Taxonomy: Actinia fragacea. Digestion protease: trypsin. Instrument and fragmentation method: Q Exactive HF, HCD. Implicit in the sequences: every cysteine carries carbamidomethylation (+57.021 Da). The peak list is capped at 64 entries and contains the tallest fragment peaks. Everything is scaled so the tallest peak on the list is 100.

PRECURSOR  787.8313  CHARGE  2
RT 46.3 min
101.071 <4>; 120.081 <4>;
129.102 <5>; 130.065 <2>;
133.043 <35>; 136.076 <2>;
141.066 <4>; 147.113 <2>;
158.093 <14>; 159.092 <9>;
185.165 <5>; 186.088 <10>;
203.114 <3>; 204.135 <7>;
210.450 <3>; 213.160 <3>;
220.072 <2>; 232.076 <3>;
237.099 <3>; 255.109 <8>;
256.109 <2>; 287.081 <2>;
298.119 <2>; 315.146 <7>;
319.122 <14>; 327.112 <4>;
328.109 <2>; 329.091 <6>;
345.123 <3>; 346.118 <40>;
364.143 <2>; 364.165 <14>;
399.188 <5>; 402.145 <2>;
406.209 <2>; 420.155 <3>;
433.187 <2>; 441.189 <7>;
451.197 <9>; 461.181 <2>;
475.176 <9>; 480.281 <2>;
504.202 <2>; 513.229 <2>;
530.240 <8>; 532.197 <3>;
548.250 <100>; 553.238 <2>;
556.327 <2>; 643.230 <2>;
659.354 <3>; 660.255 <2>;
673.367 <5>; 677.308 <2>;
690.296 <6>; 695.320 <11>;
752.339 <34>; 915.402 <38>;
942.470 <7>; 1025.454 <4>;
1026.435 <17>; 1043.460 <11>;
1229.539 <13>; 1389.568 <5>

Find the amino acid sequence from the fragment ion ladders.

The precursor ion (m/z 787.8313, charge 2+) has a neutral mass of 1573.648 Da.

y series, C-terminal residue first, counted from water plus a proton (19.018):
y1 147.113: +128.095 = K
y2 204.135: +57.022 = G
y3 364.165: +160.030 = C(+57.02)
y4 451.197: +87.032 = S
y5 548.250: +97.053 = P
y6 695.320: +147.070 = F
y7 752.339: +57.019 = G
y8 915.402: +163.063 = Y
y9 1043.460: +128.058 = Q
y10 1229.539: +186.079 = W
y11 1389.568: +160.029 = C(+57.02)
Gap between the last y ion and the whole peptide (MH+): 185.09 = a gap that could be A + N, or G + Q

Here is the b series, read from the N-terminus and starting from a proton (1.007):
b2 186.088: +185.081 = a gap that could be A + N, or G + Q
b3 346.118: +160.030 = C(+57.02)
b4 532.197: +186.079 = W
b5 660.255: +128.058 = Q

Combined: [gap 185.081]CWQYGFPSCGK. These steps give only the mass of each gap.

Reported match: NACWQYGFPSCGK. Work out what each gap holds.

The gap of 185.081 is NA, calculated 185.080.
Calculated mass 1573.644 Da; observed 1573.648 Da.

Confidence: 99%
Assigned peaks:
101.071  immonium Q
120.081  immonium F
129.102  y1-H2O
133.043  immonium C(cam)
136.076  immonium Y
147.113  y1
158.093  a2
159.092  immonium W
186.088  b2
204.135  y2
232.076  AC internal
315.146  WQ internal
327.112  PSC-H2O internal
328.109  b3-H2O
329.091  b3-NH3
345.123  PSC internal
346.118  b3
364.165  y3
402.145  PSCG internal
433.187  y4-H2O
451.197  y4
475.176  CWQ internal
504.202  a4
513.229  y9-H2O^2+
530.240  y5-H2O
532.197  b4
548.250  y5
643.230  b5-NH3
660.255  b5
677.308  y6-H2O
695.320  y6
752.339  y7
915.402  y8
1025.454  y9-H2O
1026.435  y9-NH3
1043.460  y9
1229.539  y10
1389.568  y11